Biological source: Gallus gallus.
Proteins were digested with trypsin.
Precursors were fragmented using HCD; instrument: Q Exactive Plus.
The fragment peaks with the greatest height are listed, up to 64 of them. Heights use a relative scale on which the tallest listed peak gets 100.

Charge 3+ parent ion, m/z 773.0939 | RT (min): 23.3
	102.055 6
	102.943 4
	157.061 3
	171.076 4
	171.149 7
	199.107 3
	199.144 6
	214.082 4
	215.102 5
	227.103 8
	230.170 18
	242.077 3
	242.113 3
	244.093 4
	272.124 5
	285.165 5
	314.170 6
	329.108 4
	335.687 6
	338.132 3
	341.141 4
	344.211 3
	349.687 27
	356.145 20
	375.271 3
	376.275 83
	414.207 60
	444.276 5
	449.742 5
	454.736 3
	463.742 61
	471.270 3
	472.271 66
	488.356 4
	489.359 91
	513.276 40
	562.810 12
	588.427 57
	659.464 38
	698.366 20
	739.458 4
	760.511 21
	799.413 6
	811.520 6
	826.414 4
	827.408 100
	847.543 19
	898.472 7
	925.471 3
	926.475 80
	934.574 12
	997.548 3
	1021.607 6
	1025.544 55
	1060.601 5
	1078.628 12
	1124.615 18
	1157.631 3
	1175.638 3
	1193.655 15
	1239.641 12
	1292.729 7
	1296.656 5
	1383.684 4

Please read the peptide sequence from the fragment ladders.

Precursor at m/z 773.0939 and 3+, hence neutral mass 2316.260 Da.

y series (read from the C-terminus; start 19.018, water plus a proton):
y1 376.275: +357.257 = K(+229.16)
y2 489.359: +113.084 = L/I
y3 588.427: +99.068 = V
y4 659.464: +71.037 = A
y5 760.511: +101.047 = T
y6 847.543: +87.032 = S
y7 934.574: +87.031 = S
y8 1021.607: +87.033 = S
y9 1078.628: +57.021 = G
y10 1193.655: +115.027 = D
y11 1292.729: +99.074 = V
Mass difference, last y ion to MH+: 1024.54 = a gap that this step does not resolve

b series, reading in from the N-terminus, initial value a proton (1.007):
b? 344.211: +343.204 = maybe N, or G + G, after taking off the terminal +229.16
b? 472.271: +128.060 = Q
b? 698.366: +226.095 = perhaps E + P (order unknown)
b? 827.408: +129.042 = E
b? 926.475: +99.067 = V
b? 1025.544: +99.069 = V
b? 1124.615: +99.071 = V
b? 1239.641: +115.026 = D
b? 1296.656: +57.015 = G
b? 1383.684: +87.028 = S

These steps get as far as {343.204}Q{226.095}EVVVDGSSSTAVLK[+229.1629], leaving the gaps open. Leu and Ile weigh the same, so both are written L.

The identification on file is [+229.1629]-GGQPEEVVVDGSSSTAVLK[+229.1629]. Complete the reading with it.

- [+229.1629]-GG: calculated 343.206, observed 343.204
- PE: calculated 226.095, observed 226.095
Total: 2316.258 Da calculated, 2316.260 Da from the precursor.

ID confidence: 0.99
Ions assigned: 102.055: E immonium | 171.149: internal VV-CO | 199.107: internal PE-CO | 199.144: internal VV | 215.102: internal VD | 227.103: internal PE | 230.170: tag ion | 272.124: internal VDG | 314.170: internal VVD | 338.132: internal PEE-H2O | 344.211: b_2+ | 356.145: internal PEE | 376.275: y_1+ | 444.276: a_3+ | 472.271: b_3+ | 489.359: y_2+ | 588.427: y_3+ | 659.464: y_4+ | 698.366: b_5+ | 760.511: y_5+ | 799.413: a_6+ | 827.408: b_6+ | 847.543: y_6+ | 926.475: b_7+ | 934.574: y_7+ | 997.548: a_8+ | 1021.607: y_8+ | 1025.544: b_8+ | 1078.628: y_9+ | 1124.615: b_9+ | 1175.638: y_10-H2O+ | 1193.655: y_10+ | 1239.641: b_10+ | 1292.729: y_11+ | 1296.656: b_11+ | 1383.684: b_12+